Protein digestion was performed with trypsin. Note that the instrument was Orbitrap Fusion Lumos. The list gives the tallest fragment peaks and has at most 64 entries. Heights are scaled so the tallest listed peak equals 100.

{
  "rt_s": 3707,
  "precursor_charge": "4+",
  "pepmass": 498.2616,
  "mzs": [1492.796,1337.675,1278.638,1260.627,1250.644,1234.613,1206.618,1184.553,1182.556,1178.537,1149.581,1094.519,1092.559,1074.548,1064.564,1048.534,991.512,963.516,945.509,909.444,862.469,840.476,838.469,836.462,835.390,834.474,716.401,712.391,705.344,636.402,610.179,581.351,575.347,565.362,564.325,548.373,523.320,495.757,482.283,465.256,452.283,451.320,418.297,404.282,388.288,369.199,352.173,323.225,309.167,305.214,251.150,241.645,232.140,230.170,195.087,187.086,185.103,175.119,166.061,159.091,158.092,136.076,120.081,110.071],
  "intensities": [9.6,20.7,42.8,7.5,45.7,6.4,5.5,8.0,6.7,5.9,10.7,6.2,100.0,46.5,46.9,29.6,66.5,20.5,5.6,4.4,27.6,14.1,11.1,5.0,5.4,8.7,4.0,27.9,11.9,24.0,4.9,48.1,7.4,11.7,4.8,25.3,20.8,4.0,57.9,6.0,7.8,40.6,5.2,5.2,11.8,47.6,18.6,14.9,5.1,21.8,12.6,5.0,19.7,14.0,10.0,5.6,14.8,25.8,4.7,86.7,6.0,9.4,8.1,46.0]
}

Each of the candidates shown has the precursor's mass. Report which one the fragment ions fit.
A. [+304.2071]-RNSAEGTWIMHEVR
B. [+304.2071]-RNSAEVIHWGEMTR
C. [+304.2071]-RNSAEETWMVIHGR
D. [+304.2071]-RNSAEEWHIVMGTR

C - [+304.2071]-RNSAEETWMVIHGR. Matching the b and y ions to the spectrum gives 4 for A, 3 for B, 13 for C and 4 for D.

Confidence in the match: 99%
Assigned peaks: 175.119 = y1; 232.140 = y2; 369.199 = y3; 185.103 = y3++; 482.283 = y4; 241.645 = y4++; 581.351 = y5; 712.391 = y6; 862.469 = b5; 991.512 = b6; 1092.559 = b7; 1278.638 = b8; 705.344 = b9++; 158.092 = y1-NH3; 352.173 = y3-NH3; 465.256 = y4-NH3; 564.325 = y5-NH3; 716.401 = b4-NH3; 1074.548 = b7-H2O; 1260.627 = b8-H2O; 834.474 = a5; 963.516 = a6; 1064.564 = a7; 1250.644 = a8; 195.087 = HG internal; 251.150 = IH internal; 110.071 = imm. H; 159.091 = imm. W; 305.214 = tag ion